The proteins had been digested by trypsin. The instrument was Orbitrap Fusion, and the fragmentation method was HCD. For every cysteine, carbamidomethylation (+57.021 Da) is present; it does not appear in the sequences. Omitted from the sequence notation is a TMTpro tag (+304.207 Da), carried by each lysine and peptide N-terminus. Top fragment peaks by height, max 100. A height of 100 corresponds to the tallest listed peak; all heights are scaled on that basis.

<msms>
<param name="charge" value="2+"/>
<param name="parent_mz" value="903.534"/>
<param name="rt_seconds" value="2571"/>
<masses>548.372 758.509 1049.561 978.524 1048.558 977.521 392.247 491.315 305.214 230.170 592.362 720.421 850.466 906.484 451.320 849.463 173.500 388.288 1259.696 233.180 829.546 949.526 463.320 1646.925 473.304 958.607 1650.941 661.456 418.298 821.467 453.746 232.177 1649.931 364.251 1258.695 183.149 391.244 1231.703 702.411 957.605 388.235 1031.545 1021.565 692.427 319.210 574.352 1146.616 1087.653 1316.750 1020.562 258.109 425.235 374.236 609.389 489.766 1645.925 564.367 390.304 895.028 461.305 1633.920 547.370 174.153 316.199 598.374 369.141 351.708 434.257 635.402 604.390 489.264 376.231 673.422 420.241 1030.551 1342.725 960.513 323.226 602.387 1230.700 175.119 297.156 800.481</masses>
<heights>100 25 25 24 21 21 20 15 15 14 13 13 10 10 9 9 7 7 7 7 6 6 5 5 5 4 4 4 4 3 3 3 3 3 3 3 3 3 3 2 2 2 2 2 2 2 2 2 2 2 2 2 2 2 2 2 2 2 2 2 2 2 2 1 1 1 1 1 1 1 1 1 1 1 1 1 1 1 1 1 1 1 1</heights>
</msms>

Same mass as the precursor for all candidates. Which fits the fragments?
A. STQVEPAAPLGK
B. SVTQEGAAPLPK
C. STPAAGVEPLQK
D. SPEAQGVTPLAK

Best fit: B
In terms of matched b and y ions, the counts are 5 for A, 15 for B, 2 for C and 2 for D.

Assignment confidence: high, 99%
Peak annotations:
| m/z | ion |
|---|---|
| 258.109 | internal QE |
| 297.156 | internal GAAP |
| 305.214 | tag ion |
| 364.251 | a1 |
| 392.247 | b1 |
| 451.320 | y1 |
| 463.320 | a2 |
| 473.304 | b2-H2O |
| 491.315 | b2 |
| 548.372 | y2 |
| 564.367 | a3 |
| 574.352 | b3-H2O |
| 592.362 | b3 |
| 661.456 | y3 |
| 692.427 | a4 |
| 702.411 | b4-H2O |
| 720.421 | b4 |
| 758.509 | y4 |
| 821.467 | a5 |
| 829.546 | y5 |
| 849.463 | b5 |
| 895.028 | parent-NH3^2 |
| 906.484 | b6 |
| 949.526 | a7 |
| 957.605 | y7 |
| 977.521 | b7 |
| 978.524 | b7 isotope |
| 1020.562 | a8 |
| 1021.565 | a8 isotope |
| 1030.551 | b8-H2O |
| 1048.558 | b8 |
| 1049.561 | b8 isotope |
| 1230.700 | a10 |
| 1258.695 | b10 |